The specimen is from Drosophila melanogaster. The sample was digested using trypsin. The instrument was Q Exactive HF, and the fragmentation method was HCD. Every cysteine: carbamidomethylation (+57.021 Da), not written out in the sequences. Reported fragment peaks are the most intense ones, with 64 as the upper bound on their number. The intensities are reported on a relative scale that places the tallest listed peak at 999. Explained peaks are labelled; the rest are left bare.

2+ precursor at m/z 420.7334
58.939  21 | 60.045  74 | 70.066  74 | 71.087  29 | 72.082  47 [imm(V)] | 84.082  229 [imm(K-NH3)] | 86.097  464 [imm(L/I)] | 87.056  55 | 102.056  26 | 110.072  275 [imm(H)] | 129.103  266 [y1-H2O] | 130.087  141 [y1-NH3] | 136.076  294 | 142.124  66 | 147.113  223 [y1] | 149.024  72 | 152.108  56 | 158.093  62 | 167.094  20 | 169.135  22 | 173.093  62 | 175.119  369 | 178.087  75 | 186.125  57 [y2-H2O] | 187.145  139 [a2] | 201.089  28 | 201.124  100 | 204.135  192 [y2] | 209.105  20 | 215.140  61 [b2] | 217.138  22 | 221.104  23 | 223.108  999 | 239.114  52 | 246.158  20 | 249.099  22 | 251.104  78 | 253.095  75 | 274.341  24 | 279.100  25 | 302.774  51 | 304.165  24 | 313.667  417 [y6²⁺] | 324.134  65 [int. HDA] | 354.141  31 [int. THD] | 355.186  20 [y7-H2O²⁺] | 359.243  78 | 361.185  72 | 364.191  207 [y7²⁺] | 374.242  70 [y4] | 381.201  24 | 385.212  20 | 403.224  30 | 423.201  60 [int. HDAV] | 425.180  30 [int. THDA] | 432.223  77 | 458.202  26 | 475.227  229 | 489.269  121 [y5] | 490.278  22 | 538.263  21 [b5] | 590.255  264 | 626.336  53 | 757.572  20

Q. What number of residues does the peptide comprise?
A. The peptide has 8 residues.

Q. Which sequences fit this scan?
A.
1. LTHDAVGK, high, 99%

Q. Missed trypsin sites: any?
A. Count: 0.

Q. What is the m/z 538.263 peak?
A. The peak at m/z 538.263 is b5: the first 5 residues (LTHDA), charge 1+.